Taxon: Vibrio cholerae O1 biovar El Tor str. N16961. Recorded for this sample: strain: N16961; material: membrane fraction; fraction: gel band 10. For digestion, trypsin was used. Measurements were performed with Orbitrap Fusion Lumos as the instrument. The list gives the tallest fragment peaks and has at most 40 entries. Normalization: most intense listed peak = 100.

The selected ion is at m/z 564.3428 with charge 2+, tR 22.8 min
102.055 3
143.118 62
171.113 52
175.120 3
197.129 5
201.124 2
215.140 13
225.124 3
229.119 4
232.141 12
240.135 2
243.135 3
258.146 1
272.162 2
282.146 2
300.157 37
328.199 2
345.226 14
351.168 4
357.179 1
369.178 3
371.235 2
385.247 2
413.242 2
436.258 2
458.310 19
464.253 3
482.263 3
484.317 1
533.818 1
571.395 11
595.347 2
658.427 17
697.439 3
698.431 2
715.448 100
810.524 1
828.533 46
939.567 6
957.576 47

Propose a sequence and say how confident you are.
{"AVEIGSLLLGR": "almost certain, 99%"}

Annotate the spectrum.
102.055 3 E immonium
143.118 62 a2+
171.113 52 b2+
175.120 3 y1+
197.129 5 n/a
201.124 2 internal-SL
215.140 13 internal-EI-CO
225.124 3 internal-EI-H2O
229.119 4 internal-VE
232.141 12 y2+
240.135 2 internal-IGS-H2O
243.135 3 internal-EI
258.146 1 internal-IGS
272.162 2 a3+
282.146 2 b3-H2O+
300.157 37 b3+
328.199 2 y3-NH3+
345.226 14 y3+
351.168 4 n/a
357.179 1 n/a
369.178 3 n/a
371.235 2 n/a
385.247 2 a4+
413.242 2 b4+
436.258 2 n/a
458.310 19 y4+
464.253 3 n/a
482.263 3 n/a
484.317 1 n/a
533.818 1 n/a
571.395 11 y5+
595.347 2 n/a
658.427 17 y6+
697.439 3 y7-H2O+
698.431 2 n/a
715.448 100 y7+
810.524 1 y8-H2O+
828.533 46 y8+
939.567 6 y9-H2O+
957.576 47 y9+

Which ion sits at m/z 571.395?
At m/z 571.395: y5+, corresponding to the last 5 residues (LLLGR), charge 1+.

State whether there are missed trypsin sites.
None.

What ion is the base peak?
Identity of m/z 715.448: y7+ - the last 7 residues (GSLLLGR), charge 1+.

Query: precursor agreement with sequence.
From the calculated m/z, 564.3428, an error of 0.0 ppm follows.